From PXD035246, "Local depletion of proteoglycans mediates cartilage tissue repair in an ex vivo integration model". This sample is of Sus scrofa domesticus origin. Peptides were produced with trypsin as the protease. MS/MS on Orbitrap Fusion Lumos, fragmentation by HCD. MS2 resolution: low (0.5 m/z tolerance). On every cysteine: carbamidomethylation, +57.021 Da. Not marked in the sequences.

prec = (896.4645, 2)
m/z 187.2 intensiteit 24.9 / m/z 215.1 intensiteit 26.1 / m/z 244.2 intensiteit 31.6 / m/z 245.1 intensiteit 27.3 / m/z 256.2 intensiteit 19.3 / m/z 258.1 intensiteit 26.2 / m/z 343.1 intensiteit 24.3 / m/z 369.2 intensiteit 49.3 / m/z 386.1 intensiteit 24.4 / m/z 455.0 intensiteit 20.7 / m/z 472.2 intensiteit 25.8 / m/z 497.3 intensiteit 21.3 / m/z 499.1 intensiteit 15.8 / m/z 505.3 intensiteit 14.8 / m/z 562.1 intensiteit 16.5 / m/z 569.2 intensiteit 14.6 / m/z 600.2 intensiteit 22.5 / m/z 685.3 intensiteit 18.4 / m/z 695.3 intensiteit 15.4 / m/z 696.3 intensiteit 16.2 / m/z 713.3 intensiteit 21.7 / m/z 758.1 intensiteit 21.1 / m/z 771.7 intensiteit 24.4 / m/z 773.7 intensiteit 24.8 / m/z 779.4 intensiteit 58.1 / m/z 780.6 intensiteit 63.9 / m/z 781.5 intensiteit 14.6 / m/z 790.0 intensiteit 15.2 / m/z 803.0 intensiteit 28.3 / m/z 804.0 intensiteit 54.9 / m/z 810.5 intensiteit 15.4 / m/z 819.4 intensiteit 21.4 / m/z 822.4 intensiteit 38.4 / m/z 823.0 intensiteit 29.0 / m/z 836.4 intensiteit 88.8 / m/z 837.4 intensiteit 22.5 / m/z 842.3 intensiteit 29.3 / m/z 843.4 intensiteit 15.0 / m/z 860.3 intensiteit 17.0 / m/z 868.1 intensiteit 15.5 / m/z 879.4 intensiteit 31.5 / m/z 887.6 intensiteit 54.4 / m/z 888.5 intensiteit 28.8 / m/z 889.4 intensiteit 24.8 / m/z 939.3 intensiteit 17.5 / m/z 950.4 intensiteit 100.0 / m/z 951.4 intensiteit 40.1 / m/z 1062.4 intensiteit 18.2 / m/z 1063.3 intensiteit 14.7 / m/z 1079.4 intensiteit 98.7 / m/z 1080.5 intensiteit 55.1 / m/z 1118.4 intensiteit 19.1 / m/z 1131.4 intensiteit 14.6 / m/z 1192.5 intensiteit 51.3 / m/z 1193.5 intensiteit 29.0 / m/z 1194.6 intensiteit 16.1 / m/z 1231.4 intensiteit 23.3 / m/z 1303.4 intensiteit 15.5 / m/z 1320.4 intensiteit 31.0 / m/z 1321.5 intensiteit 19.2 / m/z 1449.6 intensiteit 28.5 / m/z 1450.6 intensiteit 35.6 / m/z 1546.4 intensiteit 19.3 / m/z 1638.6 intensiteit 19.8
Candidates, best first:
  TLQEQLENGPNAQLAR(+10.01), confident, 99%
Modifications: a heavy SILAC label on R16
Formula: C68[13C]6H124N20[15N]4O27
Calculated mass: 1790.9150 Da
Matched intensity: 56%
Bonds covered: 10 of 15
Protein: Ribosome-binding protein 1 (RRBP1, A0A0B8RVJ1)
Species: Sus scrofa
Order taken from the database: T1-L2, P10-A12, L14-R16
Peak annotations:
950.4: y9+
1079.4: y10+
836.4: y8+
779.4: y7+
1080.5: y10+ isotope
887.6: precursor-H2O++
1192.5: y11+
369.2: y3+
951.4: y9+ isotope
1320.4: y12+
842.3: b7+
1193.5: y11+ isotope
1449.6: y13+
215.1: b2+
472.2: b4+
343.1: b3+
600.2: b5+
837.4: y8+ isotope
713.3: b6+
819.4: y8-NH3+
497.3: y4+
455.0: b4-NH3+
1321.5: y12+ isotope
685.3: a6+
1062.4: y10-NH3+
939.3: b8-NH3+
696.3: b6-NH3+
695.3: b6-H2O+
843.4: b7+ isotope
1063.3: y10-NH3+ isotope